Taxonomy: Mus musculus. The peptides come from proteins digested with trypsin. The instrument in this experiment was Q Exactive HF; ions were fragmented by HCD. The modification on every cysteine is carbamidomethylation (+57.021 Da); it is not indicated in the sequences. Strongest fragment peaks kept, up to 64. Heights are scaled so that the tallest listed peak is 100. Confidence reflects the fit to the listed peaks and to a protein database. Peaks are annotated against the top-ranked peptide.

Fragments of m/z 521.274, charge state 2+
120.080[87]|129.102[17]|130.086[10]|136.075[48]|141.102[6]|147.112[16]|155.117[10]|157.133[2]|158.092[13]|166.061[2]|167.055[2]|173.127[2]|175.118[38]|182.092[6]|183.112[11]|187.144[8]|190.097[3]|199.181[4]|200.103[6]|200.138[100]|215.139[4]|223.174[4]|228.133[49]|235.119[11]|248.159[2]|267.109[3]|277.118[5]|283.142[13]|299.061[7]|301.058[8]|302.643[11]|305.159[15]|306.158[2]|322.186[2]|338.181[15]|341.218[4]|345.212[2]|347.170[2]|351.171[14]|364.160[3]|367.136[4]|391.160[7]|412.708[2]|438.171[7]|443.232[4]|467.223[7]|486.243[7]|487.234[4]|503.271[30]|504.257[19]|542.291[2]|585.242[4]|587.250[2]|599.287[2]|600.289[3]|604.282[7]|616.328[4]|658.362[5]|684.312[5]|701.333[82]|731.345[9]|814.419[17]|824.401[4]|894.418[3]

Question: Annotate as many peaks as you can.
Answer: 175.118 y1; 338.181 y2; 467.223 y3; 604.282 y4; 302.643 y4^2+; 701.333 y5; 351.171 y5^2+; 814.419 y6; 228.133 b2; 341.218 b3; 158.092 y1-NH3; 587.250 y4-NH3; 684.312 y5-NH3; 200.138 a2; 235.119 int(PH); 267.109 int(HE); 364.160 int(PHE); 136.075 Imm-Y

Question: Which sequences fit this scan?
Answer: NIIPHEYR [99%]